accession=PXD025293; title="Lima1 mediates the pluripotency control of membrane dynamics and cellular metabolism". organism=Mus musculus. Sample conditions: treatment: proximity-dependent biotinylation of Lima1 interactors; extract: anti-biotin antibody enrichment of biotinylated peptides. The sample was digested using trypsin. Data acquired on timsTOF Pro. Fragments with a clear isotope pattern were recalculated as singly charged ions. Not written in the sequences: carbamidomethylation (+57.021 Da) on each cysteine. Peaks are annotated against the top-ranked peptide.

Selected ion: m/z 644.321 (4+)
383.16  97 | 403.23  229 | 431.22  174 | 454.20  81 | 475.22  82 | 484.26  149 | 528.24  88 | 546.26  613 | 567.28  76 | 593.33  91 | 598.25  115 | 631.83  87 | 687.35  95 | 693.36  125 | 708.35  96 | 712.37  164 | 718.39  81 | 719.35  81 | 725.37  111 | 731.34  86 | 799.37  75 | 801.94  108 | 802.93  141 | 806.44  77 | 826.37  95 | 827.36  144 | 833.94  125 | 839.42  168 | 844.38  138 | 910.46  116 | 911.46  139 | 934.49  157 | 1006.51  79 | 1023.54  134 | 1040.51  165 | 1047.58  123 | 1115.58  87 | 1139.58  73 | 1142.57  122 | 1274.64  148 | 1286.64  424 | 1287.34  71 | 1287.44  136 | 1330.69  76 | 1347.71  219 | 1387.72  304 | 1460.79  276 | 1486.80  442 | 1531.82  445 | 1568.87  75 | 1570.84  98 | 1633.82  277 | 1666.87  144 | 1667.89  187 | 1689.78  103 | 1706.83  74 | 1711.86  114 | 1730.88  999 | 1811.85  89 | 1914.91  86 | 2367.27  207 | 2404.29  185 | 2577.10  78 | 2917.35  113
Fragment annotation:
a4	403.23
b4	431.22
YT[Dehydrated]ID internal	475.22
b5-H2O	528.24
b5	546.26
y5-NH3	708.35
y5	725.37
b8-H2O	826.37
b8-NH3	827.36
y6	839.42
b8	844.38
y7	910.46
y8-NH3	1006.51
y8	1023.54
y10	1274.64
y11	1387.72
y12	1486.80
y13	1633.82
y14-CH4SO	1666.87
y14-CH4SO isotope	1667.89
y14	1730.88
y16-NH3	1914.91
Match: AYT[Dehydrated]IDPSNPM[Oxidation]VLNHLANHFFFK, 50%; or AYTID[Dehydrated]PSNPM[Oxidation]VLNHLANHFFFK, 30%; or anything else, 20%
The fragments leave the site open.